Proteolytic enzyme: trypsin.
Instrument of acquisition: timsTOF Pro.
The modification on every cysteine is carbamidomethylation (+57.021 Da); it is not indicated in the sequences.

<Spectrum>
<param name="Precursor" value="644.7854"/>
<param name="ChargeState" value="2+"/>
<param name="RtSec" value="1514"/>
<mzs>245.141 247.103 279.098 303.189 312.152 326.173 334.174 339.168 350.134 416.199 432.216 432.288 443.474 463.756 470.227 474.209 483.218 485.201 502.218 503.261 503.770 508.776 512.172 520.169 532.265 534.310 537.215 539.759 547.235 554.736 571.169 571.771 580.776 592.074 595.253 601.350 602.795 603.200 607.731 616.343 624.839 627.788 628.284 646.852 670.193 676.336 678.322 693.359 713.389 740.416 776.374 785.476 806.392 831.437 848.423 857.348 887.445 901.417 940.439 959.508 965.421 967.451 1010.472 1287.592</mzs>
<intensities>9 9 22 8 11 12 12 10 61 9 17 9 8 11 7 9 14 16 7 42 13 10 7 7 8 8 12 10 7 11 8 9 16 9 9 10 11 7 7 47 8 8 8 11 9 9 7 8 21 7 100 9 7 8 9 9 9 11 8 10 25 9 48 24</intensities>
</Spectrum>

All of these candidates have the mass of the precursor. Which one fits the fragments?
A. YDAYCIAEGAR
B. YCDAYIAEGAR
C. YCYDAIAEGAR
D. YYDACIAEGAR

Which one? A, YDAYCIAEGAR. The b and y ions that match come to 9 for A, 4 for B, 4 for C and 5 for D.

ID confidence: 0.99
Peak labels:
432.22  y4
503.26  y5
616.34  y6
776.37  y7
470.23  y8++
1010.47  y9
279.10  b2
350.13  b3
857.35  b7
554.74  y10-NH3++